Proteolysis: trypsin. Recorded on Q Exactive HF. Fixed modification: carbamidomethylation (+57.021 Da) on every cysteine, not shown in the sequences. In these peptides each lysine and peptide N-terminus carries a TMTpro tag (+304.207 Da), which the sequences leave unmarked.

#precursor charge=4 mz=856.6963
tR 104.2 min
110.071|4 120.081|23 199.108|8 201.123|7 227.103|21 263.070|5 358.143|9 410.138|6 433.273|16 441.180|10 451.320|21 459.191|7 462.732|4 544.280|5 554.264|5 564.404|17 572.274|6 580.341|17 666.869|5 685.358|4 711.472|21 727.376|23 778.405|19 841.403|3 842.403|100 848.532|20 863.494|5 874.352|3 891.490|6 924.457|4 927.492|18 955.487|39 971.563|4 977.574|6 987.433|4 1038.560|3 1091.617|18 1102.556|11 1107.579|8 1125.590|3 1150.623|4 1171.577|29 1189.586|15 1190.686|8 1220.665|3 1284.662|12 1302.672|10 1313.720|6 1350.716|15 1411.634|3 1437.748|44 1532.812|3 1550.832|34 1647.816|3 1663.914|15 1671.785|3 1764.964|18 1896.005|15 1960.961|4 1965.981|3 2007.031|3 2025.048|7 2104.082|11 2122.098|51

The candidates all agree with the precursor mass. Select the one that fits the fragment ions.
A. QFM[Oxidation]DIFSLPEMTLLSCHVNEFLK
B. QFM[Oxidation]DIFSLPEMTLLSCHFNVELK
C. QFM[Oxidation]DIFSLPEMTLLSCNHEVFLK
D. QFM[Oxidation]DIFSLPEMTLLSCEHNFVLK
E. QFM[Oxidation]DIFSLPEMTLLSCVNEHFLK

E (QFM[Oxidation]DIFSLPEMTLLSCVNEHFLK).

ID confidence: 0.99
Assigned peaks:
- 842.40: b4
- 2122.10: y15
- 1437.75: y9
- 955.49: b5
- 1550.83: y10
- 1171.58: b7-H2O
- 727.38: b3
- 120.08: imm. F
- 227.10: internal PE
- 451.32: y1
- 711.47: y3
- 848.53: y4
- 778.41: b4-CH4SO
- 1091.62: y6
- 1764.96: y12
- 927.49: a5
- 580.34: b2
- 564.40: y2
- 433.27: b1
- 1189.59: b7
- 1663.91: y11
- 1896.01: y13
- 1350.72: y8
- 1284.66: b8-H2O
- 1102.56: b6
- 2104.08: y15-H2O
- 1302.67: b8
- 358.14: internal PEM
- 199.11: internal PE-CO
- 1190.69: y7
- 459.19: internal PEMT
- 201.12: internal SL
- 2025.05: y14
- 891.49: b5-CH4SO
- 410.14: internal FM[Oxidation]D
- 572.27: internal PEMTL
- 977.57: y5
- 263.07: internal M[Oxidation]D
- 685.36: internal PEMTLL
- 110.07: imm. H
- 1125.59: b7-CH4SO
- 2007.03: y14-H2O
- 1038.56: b6-CH4SO
- 1532.81: y10-H2O